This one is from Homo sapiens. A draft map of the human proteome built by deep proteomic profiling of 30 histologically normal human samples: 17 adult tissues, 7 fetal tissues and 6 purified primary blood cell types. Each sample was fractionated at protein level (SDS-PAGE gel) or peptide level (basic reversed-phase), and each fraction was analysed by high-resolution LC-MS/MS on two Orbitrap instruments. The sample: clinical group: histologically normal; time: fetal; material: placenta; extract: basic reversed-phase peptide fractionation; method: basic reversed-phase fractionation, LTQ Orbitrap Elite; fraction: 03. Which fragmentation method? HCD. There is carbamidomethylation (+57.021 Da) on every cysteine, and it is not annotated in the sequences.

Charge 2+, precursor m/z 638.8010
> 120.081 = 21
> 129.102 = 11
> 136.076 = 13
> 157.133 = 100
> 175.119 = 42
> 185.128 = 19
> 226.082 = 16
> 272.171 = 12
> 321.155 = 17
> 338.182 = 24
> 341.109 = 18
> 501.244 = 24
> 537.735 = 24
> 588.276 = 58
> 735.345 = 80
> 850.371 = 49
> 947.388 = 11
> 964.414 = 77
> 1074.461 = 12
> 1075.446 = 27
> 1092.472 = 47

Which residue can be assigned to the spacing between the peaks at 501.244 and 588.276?
Gap: 87.032 | Match: serine (S) | Residue mass: 87.032

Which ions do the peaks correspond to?
Imm-F 120.08 | Imm-Y 136.08 | a2 157.13 | y1 175.12 | b2 185.13 | y2-NH3 321.16 | y2 338.18 | y3 501.24 | y8-H2O++ 537.74 | y4 588.28 | y5 735.35 | y6 850.37 | y7-NH3 947.39 | y7 964.41 | y8-H2O 1074.46 | y8-NH3 1075.45 | y8 1092.47

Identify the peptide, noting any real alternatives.
AIQNDFSYYR, 0.99

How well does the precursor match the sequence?
Since the calculated m/z is 638.8015, the error works out to -0.7 ppm.

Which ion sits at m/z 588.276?
m/z 588.276 represents y4, namely the last 4 residues (SYYR), charge 1+.

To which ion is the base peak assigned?
m/z 157.133 is due to a2, that is, the first 2 residues (AI), charge 1+, minus CO.